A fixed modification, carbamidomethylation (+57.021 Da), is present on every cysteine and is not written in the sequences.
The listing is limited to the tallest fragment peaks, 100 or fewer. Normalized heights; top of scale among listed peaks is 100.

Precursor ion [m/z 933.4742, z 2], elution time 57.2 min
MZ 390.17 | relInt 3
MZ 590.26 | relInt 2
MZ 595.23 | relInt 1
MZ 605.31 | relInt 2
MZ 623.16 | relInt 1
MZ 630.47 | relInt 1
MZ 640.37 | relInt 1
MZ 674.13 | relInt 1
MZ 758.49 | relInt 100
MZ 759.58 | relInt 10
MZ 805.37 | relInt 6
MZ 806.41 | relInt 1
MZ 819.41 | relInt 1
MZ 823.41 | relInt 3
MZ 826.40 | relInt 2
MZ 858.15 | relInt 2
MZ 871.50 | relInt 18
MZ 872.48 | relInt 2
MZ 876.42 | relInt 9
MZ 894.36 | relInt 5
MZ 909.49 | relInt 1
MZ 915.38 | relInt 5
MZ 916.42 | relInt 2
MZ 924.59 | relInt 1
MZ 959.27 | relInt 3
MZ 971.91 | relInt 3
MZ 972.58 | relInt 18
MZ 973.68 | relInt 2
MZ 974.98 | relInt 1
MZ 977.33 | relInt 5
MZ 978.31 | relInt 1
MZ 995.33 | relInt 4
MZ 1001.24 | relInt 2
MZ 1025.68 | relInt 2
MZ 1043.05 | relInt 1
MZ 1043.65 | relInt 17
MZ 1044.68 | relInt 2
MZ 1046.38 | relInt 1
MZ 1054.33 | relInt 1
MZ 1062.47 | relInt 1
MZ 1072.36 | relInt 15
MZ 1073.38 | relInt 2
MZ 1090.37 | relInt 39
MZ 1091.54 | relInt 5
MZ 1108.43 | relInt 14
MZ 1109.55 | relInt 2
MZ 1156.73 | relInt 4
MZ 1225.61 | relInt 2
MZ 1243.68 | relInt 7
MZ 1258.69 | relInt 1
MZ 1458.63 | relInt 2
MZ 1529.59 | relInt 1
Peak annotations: {"390.17": "y_4+", "758.49": "y_8+", "871.50": "y_9+ +I", "972.58": "y_10+ +T", "1043.65": "y_11+ +A", "1156.73": "y_12+ +L", "1243.68": "y_13+ +S", "823.41": "b_7+", "894.36": "b_8+ +A", "995.33": "b_9+ +T", "1108.43": "b_10+ +I", "1025.68": "y_11-H2O+", "805.37": "b_7-H2O+", "876.42": "b_8-H2O+", "977.33": "b_9-H2O+", "1090.37": "b_10-H2O+", "1458.63": "b_14-H2O+", "759.58": "y_8+ M+1", "806.41": "b_7-H2O+ M+1", "872.48": "y_9+ M+1", "973.68": "y_10+ M+1", "978.31": "b_9-H2O+ M+1", "1044.68": "y_11+ M+1", "1109.55": "b_10+ M+1"}
Putative peptide: TYDGWSLATIPASIASGR - 0.90
Elemental formula: C83H128N22O27
Error: +1.0 ppm
Bond coverage: 7 of 17
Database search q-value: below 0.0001
Order not shown by the fragments: T1-W5, P11-I14, A15-R18

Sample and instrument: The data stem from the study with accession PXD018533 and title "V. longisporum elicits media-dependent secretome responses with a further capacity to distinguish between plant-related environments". The material is from Verticillium longisporum. The study compares the secreted proteins (exoproteome) of the vascular plant pathogen Verticillium longisporum grown in different media, including non-plant media, pectin-rich simulated xylem medium and xylem sap extracted from Brassica napus. Pre-grown mycelium was shifted into each medium for four days, and supernatant proteins were analysed by gel-based label-free LC-MS/MS. The sample: strain: Vl43; material: culture supernatant (exoproteome); medium: simulated xylem medium; time: 4 days in test medium after 4 days pre-culture. Cleaved with trypsin. Instrument: LTQ Orbitrap Velos; fragmentation: CID. Expect fragment mass errors of up to 0.5 m/z.